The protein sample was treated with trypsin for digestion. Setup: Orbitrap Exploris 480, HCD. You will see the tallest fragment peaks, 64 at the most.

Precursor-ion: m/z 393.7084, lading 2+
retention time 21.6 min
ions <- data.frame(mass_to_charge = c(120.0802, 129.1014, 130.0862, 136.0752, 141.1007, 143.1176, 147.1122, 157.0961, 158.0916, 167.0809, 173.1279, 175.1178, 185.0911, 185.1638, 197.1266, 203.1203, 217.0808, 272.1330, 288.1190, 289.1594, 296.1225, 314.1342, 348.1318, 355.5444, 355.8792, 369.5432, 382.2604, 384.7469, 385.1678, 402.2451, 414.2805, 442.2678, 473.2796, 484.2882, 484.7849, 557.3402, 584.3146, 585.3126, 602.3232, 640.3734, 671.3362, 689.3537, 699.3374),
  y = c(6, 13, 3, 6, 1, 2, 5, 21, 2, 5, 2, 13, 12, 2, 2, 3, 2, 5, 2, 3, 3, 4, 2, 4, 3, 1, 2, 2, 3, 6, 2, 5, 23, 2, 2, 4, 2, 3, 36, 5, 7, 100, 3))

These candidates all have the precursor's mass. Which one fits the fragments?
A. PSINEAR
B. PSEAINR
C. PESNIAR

PSEAINR, listed as B. The b and y ion matches total 4 for A, 9 for B and 4 for C.

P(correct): 99%
Identified fragments:
- 175.12: y1
- 289.16: y2
- 402.25: y3
- 473.28: y4
- 602.32: y5
- 689.35: y6
- 185.09: b2
- 314.13: b3
- 385.17: b4
- 158.09: y1-NH3
- 272.13: y2-NH3
- 584.31: y5-H2O
- 671.34: y6-H2O
- 167.08: b2-H2O
- 296.12: b3-H2O
- 157.10: a2
- 217.08: SE internal
- 288.12: SEA internal